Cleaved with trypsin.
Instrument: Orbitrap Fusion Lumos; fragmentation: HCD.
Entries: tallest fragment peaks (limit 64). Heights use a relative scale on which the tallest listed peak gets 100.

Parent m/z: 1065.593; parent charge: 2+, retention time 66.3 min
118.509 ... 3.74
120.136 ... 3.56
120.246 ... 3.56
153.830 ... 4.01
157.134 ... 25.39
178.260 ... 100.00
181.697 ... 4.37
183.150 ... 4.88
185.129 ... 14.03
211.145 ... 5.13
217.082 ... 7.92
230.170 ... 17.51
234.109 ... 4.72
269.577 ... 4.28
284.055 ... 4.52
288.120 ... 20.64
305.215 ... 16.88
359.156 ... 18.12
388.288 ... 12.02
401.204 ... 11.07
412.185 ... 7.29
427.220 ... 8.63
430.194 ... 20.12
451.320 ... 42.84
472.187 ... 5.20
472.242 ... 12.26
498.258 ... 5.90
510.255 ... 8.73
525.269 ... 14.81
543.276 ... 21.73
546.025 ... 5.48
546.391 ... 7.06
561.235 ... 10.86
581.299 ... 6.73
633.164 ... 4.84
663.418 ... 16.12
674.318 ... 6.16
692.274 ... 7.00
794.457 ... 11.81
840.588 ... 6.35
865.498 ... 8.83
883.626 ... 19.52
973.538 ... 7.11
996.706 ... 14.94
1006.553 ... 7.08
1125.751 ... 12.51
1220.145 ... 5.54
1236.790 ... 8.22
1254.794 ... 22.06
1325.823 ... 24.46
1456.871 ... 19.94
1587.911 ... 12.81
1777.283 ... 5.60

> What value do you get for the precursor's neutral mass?
The neutral mass is 2129.171 Da, from (m/z − 1.00728) × 2.

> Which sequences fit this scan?
AITDAAMMAEELK(+304.21)K(+304.21) - high, 99%

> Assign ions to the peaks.
a2: 157.134
b2: 185.129
internal TD: 217.082
internal TDA: 288.120
intact tag: 305.215
internal TDAA: 359.156
b4: 401.204
y1: 451.320
b5: 472.242
b6-H2O: 525.269
b6: 543.276
internal LK(+304.21): 546.391
b7: 674.318
y8 2+: 794.457
y10 2+: 865.498
y2: 883.626
y12 2+: 973.538
y3: 996.706
y4: 1125.751
y5-H2O: 1236.790
y5: 1254.794
y6: 1325.823
y7: 1456.871
y8: 1587.911

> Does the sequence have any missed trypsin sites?
The count is 1, after K13.